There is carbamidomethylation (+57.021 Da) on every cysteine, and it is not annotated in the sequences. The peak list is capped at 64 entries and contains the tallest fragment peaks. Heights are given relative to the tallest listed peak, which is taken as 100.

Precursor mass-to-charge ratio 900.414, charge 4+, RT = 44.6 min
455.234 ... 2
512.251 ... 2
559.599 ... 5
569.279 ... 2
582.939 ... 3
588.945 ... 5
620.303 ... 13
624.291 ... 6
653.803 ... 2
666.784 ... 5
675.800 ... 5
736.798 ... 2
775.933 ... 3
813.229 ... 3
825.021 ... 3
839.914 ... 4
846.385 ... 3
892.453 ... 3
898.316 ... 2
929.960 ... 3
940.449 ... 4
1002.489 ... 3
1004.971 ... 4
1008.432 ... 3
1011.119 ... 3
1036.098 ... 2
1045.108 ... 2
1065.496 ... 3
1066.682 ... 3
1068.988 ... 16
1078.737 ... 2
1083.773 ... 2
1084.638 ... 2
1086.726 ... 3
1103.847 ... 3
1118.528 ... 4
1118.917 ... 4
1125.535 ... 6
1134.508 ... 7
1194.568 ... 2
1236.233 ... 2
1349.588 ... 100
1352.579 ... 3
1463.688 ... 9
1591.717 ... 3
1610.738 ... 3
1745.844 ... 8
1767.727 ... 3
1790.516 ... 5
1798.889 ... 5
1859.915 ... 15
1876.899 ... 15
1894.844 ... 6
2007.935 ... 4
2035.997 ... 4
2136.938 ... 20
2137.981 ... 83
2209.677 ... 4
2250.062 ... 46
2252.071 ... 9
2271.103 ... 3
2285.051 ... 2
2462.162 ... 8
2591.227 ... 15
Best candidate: MRKDDIMLDEGMLQSLMELPDQYNYGMYAK - 0.90
Calculated mass: 3597.6322 Da
Share of listed intensity explained: 46%
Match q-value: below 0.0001
Source protein: Complement component C8 alpha chain (C8A, P07357)
Species: Homo sapiens
Observed mass: 3597.627 Da
Order not fixed by the main ion series: M1-D9, G11-Q14, S15-L16, P20-D21, Q22-Y23, N24-Y25, M27-K30
Annotated peaks: 1349.59 = y(11), 2250.06 = b(19), 2136.94 = b(18), 1068.99 = b(18)²⁺, 1876.90 = b(16), 2462.16 = b(21), 1125.54 = b(19)²⁺, 624.29 = b(10)²⁺, 666.78 = y(11)-NH3²⁺, 559.60 = b(14)³⁺, 2007.94 = b(17), 1118.53 = b(9), 1591.72 = y(13), 846.39 = y(7), 929.96 = b(16)-H2O²⁺, 569.28 = y(5), 512.25 = y(4)

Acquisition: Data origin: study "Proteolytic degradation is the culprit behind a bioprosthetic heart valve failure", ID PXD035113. Sample species: Homo sapiens. enzyme=trypsin. Acquired on maXis.